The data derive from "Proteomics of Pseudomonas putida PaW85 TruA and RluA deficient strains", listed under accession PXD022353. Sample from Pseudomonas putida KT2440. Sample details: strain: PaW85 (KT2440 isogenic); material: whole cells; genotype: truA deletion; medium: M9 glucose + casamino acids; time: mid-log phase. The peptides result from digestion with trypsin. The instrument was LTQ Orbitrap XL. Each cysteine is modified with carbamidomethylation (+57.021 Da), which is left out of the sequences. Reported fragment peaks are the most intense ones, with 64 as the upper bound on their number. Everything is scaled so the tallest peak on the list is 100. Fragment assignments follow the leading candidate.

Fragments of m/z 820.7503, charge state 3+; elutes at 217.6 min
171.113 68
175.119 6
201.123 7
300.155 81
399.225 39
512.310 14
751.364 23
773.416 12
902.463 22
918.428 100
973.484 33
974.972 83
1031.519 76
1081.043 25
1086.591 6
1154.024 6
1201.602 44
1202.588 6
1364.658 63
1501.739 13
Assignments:
  918.428 y15++
  974.972 y16++
  300.155 b3
  1031.519 y17++
  171.113 b2
  1364.658 y11
  1201.602 y10
  399.225 b4
  973.484 y8
  1081.043 y18++
  751.364 y12++
  902.463 y7
  512.310 b5
  1501.739 y12
  773.416 y6
  175.119 y1
  1086.591 y9
Likeliest peptide: GLEVLIGNYHYDLAEEENLIR
Match confidence: favoured, 70%
Other candidates: GLEVLIGNYHYDIAEEENLIR, outside chance, 30%
Measured neutral mass: 2459.229 Da